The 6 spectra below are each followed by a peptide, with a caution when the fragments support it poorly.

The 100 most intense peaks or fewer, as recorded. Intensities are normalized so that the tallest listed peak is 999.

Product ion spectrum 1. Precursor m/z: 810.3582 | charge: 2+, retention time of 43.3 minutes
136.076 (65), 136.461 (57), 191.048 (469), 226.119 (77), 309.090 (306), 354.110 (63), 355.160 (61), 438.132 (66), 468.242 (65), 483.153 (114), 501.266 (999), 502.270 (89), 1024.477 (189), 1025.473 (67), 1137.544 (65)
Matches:
#1 (+43.01)-M(+15.99)YELSC(+57.02)YLPQEK (weak)
Matched peaks: imm(Y) 136.076, b1 191.048, internal-PQ 226.119, b2 354.110, internal-PQE 355.160, internal-LPQE 468.242, b3 483.153, y4 501.266, y4 M+1 502.270, y8 1024.477, y8 M+1 1025.473

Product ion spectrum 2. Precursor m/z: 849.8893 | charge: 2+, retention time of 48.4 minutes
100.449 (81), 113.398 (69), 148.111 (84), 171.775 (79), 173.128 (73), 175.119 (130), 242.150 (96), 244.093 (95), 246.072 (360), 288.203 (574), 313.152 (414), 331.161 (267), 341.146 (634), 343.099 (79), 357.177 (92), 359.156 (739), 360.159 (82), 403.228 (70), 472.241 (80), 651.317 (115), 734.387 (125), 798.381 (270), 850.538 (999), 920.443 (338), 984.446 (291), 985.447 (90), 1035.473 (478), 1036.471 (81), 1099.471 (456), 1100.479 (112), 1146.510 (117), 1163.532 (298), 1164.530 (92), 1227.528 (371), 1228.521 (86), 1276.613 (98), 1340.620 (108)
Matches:
#1 (+43.01)-DSLLQDGEFTM(+15.99)DLR (moderate)
Matched peaks: y1 175.119, internal-LQ 242.150, internal-QD 244.093, b2 246.072, y2 288.203, a3 331.161, b3-18 341.146, internal-LQD 357.177, b3 359.156, b3 M+1 360.159, y3 403.228, b4 472.241, y5 651.317, y6-64 734.387, y6 798.381, y8-64 920.443, y8 984.446, y8 M+1 985.447, y9-64 1035.473, y9-64 M+1 1036.471, y9 1099.471, y9 M+1 1100.479, y10-64 1163.532, y10-64 M+1 1164.530, y10 1227.528, y10 M+1 1228.521, y11-64 1276.613, y11 1340.620

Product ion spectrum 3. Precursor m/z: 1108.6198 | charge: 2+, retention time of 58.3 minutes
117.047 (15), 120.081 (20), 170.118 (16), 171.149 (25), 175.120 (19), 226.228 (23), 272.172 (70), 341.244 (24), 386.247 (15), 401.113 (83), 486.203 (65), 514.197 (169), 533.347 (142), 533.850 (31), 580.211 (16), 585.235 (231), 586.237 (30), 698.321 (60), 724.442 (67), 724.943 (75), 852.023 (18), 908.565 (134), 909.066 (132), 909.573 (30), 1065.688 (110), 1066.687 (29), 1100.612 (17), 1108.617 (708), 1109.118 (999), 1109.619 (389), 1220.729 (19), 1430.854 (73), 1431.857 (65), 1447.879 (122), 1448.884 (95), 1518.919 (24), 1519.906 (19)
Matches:
#1 C(+39.99)AADLALAPLGDAQLVLLRPR (very weak)
Matched peaks: y1 175.120, y2 272.172, b4 401.113, a5 486.203, b5 514.197, b6 585.235, b6 M+1 586.237, b7 698.321, y13^2+ 724.442, y13^2+ M+1 724.943, y16^2+ 852.023, y17^2+ 908.565, y17^2+ M+1 909.066, y17^2+ M+2 909.573, y9 1065.688, y9 M+1 1066.687, precursor^2+ 1108.617, precursor^2+ M+1 1109.118, precursor^2+ M+2 1109.619, y13-17 1430.854, y13-17 M+1 1431.857, y13 1447.879, y13 M+1 1448.884, y14 1518.919

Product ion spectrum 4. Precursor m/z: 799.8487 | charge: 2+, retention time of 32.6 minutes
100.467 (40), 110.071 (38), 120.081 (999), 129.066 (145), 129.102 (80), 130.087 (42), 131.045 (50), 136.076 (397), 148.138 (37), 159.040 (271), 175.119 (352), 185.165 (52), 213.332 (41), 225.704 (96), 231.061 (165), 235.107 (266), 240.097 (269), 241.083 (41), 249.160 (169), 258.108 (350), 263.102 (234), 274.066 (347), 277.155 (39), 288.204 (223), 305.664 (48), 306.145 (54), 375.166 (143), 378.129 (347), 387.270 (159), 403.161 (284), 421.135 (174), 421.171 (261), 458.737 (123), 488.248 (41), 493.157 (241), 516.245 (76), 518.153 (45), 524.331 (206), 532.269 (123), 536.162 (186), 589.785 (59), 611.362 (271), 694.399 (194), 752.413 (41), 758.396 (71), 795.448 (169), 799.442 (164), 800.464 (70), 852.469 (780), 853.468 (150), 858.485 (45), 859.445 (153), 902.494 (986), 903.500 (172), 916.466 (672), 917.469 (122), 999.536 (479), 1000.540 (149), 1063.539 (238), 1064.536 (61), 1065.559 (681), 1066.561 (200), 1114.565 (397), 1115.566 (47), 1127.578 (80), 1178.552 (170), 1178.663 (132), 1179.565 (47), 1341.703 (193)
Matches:
#1 (+43.01)-DDFDFGTM(+15.99)SHVIR (strong)
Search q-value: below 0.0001
Matched peaks: imm(H) 110.071, imm(F) 120.081, a1 131.045, b1 159.040, y1 175.119, b2 274.066, y2 288.204, internal-FGT 306.145, internal-DFD 378.129, y3 387.270, b3 421.135, internal-DFGT 421.171, y8^2+ 458.737, b4-18 518.153, y4 524.331, y9^2+ 532.269, b4 536.162, y10^2+ 589.785, y5 611.362, y6-64 694.399, y6 758.396, y7-64 795.448, y8-64 852.469, y8-64 M+1 853.468, y7 859.445, y8 916.466, y8 M+1 917.469, y9-64 999.536, y9-64 M+1 1000.540, y9 1063.539, y9 M+1 1064.536, y10-64 1114.565, y10-64 M+1 1115.566, y10 1178.552, y10 M+1 1179.565

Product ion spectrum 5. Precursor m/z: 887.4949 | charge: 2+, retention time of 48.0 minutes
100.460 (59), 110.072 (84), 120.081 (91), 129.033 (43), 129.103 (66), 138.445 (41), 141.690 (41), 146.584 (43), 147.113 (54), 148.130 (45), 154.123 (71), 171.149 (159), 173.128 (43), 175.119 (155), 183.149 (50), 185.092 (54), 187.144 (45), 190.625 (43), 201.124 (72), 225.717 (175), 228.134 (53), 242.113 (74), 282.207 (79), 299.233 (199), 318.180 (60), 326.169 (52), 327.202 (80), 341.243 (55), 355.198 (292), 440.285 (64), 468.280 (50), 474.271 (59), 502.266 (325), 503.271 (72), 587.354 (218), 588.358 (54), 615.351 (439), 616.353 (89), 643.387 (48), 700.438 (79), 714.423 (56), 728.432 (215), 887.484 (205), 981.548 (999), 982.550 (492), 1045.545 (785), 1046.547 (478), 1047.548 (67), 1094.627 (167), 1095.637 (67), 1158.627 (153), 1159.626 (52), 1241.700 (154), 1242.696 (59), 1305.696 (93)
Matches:
#1 IPSGLFIPSM(+15.99)AVGAIAGR isolated at M+1 (strong)
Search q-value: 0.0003
Matched peaks: imm(F) 120.081, y1 175.119, a2 183.149, internal-AVG 228.134, internal-PSG 242.113, internal-GLF 318.180, a4 327.202, b4 355.198, a5 440.285, b5 468.280, internal-PSGLF 502.266, internal-PSGLF M+1 503.271, a6 587.354, a6 M+1 588.358, b6 615.351, b6 M+1 616.353, y7 643.387, a7 700.438, y8 714.423, b7 728.432, y11-64 981.548, y11-64 M+1 982.550, y11 1045.545, y11 M+1 1046.547, y11 M+2 1047.548, y12-64 1094.627, y12-64 M+1 1095.637, y12 1158.627, y12 M+1 1159.626, y13-64 1241.700, y13-64 M+1 1242.696, y13 1305.696

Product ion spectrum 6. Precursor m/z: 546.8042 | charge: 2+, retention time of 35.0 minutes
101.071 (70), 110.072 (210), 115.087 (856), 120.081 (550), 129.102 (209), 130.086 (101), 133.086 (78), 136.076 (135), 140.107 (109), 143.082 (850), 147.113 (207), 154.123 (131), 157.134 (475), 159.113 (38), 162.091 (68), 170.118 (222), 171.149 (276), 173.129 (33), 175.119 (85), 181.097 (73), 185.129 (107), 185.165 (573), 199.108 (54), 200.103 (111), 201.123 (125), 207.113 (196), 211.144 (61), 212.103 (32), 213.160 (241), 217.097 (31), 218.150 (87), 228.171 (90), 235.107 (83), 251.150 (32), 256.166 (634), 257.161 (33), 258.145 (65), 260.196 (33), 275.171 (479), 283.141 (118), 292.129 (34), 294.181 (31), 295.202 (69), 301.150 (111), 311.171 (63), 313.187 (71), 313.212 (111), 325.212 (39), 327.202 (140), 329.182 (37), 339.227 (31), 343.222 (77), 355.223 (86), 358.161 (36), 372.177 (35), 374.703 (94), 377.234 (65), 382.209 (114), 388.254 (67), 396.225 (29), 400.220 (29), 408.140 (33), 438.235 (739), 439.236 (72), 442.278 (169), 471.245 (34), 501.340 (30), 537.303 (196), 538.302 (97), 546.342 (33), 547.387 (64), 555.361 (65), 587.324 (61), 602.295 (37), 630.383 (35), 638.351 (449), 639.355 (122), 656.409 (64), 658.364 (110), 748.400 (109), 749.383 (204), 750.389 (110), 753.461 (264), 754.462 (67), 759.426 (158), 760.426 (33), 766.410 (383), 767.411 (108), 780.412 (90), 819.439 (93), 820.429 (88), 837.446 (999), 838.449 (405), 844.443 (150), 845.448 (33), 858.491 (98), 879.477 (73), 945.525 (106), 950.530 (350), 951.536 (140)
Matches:
#1 (+43.01)-VIAQTVYGAK (strong)
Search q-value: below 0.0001
Matched peaks: imm(Q) 101.071, a1 115.087, y1-18 129.102, y1-17 130.086, imm(Y) 136.076, b1 143.082, y1 147.113, internal-IA-28 157.134, internal-IA 185.129, internal-AQ 200.103, y2-17 201.123, y2 218.150, a2 228.171, b2 256.166, y3-18 257.161, y3-17 258.145, y3 275.171, internal-AQT-18 283.141, internal-YGA 292.129, internal-AQT 301.150, internal-QTV-18 311.171, internal-IAQ 313.187, b3 327.202, internal-QTV 329.182, y7-18^2+ 374.703, internal-AQTV 400.220, y4 438.235, y4 M+1 439.236, y5 537.303, y5 M+1 538.302, y6 638.351, y6 M+1 639.355, y7-18 748.400, y7-17 749.383, y7-17 M+1 750.389, y7 766.410, y7 M+1 767.411, y8-18 819.439, y8 837.446, y8 M+1 838.449, y9 950.530, y9 M+1 951.536

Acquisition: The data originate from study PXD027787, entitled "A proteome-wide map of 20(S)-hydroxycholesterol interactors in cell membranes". Species sampled: Mus musculus. Biotinylated probe pulldowns from NIH3T3 cell lysates; on-bead reduction, alkylation and trypsin digestion; C18 stage-tip desalting; TMT6/TMT10 labelling or label-free; Orbitrap Eclipse with real-time search and Q Exactive HF. Sample details: strain: NIH3T3; material: cell lysate; extract: biotinylated 20(S)-hydroxycholesterol probe pulldown. The proteins had been digested by trypsin. Ions fragmented via HCD.